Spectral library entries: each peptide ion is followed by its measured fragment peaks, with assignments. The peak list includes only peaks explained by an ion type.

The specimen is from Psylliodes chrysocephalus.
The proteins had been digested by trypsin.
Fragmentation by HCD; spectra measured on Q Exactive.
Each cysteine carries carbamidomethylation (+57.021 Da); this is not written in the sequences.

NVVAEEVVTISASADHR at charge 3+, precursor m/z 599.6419
    143.118;9.0 [internal-VA-CO]
    171.113;14.5 [internal-VA]
    171.148;5.3 [internal-VV-CO]
    173.092;3.4 [internal-AE-CO]
    175.119;11.7 [y_1]
    183.113;4.2 [internal-VT-H2O]
    186.123;100.0 [a_2]
    187.144;3.8 [internal-TI-CO]
    197.129;2.5 [internal-TI-H2O]
    199.144;2.9 [internal-VV]
    201.087;9.4 [internal-AE]
    201.123;5.8 [internal-VT]
    211.108;1.4 [internal-EV-H2O]
    214.118;44.1 [b_2]
    215.140;2.8 [internal-TI]
    229.118;4.3 [internal-EV]
    259.093;7.1 [internal-EE]
    300.155;5.9 [internal-VAE]
    312.178;40.9 [y_2]
    313.185;18.1 [b_3]
    330.129;16.6 [internal-AEE]
    340.149;3.2 [internal-EEV-H2O]
    358.161;8.4 [internal-EEV]
    372.174;2.6 [y_7(2+)]
    384.223;1.4 [b_4]
    427.208;1.4 [y_3]
    429.197;26.4 [internal-VAEE]
    479.240;2.4 [y_9(2+)]
    498.241;3.2 [y_4]
    578.305;3.3 [y_11(2+)]
    585.273;12.1 [y_5]
    642.307;2.7 [b_6]
    656.312;15.5 [y_6]
    707.350;2.8 [y_13(2+)]
    741.374;2.6 [b_7]
    742.875;4.7 [y_14(2+)]
    743.343;50.9 [y_7]
    792.403;7.3 [y_15(2+)]
    838.416;1.4 [y_8-H2O]
    856.428;17.8 [y_8]
    939.465;3.8 [y_9-H2O]
    957.473;40.0 [y_9]
    1056.542;26.0 [y_10]
    1155.603;6.6 [y_11]
    1284.647;1.4 [y_12]
Est. probability: 0.99